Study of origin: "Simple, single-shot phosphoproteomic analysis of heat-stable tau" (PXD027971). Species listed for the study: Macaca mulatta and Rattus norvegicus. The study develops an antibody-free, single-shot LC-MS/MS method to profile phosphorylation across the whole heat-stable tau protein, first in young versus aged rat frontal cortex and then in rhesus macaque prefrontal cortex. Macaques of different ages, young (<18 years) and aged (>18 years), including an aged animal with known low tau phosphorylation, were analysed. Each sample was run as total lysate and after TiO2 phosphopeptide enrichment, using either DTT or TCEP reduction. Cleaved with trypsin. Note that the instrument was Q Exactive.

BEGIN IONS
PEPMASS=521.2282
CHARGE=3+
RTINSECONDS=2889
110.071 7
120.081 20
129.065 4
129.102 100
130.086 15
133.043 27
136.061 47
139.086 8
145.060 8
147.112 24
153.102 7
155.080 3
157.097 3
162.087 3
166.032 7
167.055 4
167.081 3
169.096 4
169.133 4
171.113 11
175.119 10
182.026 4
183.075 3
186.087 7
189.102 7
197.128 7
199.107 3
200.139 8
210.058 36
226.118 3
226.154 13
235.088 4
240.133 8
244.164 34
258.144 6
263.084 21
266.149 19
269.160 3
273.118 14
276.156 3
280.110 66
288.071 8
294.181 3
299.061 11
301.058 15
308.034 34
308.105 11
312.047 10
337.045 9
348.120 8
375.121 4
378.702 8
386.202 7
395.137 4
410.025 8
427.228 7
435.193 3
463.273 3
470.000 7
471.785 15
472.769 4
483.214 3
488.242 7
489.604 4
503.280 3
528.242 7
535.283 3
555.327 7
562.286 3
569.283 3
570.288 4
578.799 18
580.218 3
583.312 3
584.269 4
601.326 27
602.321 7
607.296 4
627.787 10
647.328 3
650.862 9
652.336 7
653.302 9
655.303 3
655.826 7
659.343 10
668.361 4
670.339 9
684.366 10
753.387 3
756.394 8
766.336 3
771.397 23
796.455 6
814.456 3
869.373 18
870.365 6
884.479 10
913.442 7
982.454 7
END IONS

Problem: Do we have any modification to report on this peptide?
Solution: Yes. On the peptide: carbamidomethylation on C1 and phosphorylation on S11.

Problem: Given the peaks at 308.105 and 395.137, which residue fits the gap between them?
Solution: Delta = 87.032; match: serine (S) (residue mass 87.032).

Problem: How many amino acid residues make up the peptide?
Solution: Length: 13 residues.

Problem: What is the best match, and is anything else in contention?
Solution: C(+57.02)FSGQLSEKNS(+79.97)PK
Assignment confidence: almost certain

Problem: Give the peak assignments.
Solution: 147.112 -> y1 | 244.164 -> y2 | 653.302 -> y5 | 869.373 -> y7 | 435.193 -> y7++ | 982.454 -> y8 | 584.269 -> y10++ | 627.787 -> y11++ | 308.105 -> b2 | 395.137 -> b3 | 580.218 -> b5 | 129.102 -> y1-H2O | 130.086 -> y1-NH3 | 226.154 -> y2-H2O | 157.097 -> y3-H3PO4++ | 427.228 -> y4-H3PO4 | 555.327 -> y5-H3PO4 | 684.366 -> y6-H3PO4 | 771.397 -> y7-H3PO4 | 386.202 -> y7-H3PO4++ | 884.479 -> y8-H3PO4 | 483.214 -> y8-NH3++ | 535.283 -> y10-H3PO4++ | 578.799 -> y11-H3PO4++ | 652.336 -> y12-H3PO4++ | 133.043 -> a1 | 280.110 -> a2 | 273.118 -> internal-SGQ | 120.081 -> immonium F

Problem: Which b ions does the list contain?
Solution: b2, b3 and b5.

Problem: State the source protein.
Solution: BTB/POZ domain-containing protein 8 (C1H1orf146, A0A5F8A6B3, Macaca mulatta), residues 1372 to 1384 (shared; other genes: 2).

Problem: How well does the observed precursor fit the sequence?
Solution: By calculation the m/z is 521.2287, which means an error of -1.0 ppm.